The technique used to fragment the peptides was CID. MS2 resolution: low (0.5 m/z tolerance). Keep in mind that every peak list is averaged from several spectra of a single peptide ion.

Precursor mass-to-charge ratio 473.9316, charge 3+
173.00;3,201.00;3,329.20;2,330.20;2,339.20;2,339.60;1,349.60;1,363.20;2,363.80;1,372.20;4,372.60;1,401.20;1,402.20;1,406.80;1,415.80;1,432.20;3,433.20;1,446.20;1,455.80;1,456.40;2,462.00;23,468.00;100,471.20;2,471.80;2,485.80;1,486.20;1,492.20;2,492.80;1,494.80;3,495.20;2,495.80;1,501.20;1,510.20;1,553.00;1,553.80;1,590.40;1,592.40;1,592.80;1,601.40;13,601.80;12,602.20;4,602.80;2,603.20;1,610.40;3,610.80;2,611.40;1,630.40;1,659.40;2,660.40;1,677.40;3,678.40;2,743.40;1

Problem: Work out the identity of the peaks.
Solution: 432.20 is y4, 677.40 is y7, 610.40 is y12^2, 201.00 is b2, 372.20 is b7^2, 494.80 is b10^2, 659.40 is y7-H2O, 330.20 is y7-H2O^2, 601.40 is y12-H2O^2, 363.20 is b7-H2O^2, 173.00 is a2, 468.00 is precursor-H2O^3, 660.40 is y7-H2O isotope

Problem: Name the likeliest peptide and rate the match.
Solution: SITVQTISGTGSLR 0.99

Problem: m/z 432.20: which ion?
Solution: Peak m/z 432.20 -> y4: the last 4 residues (GSLR), charge 1+.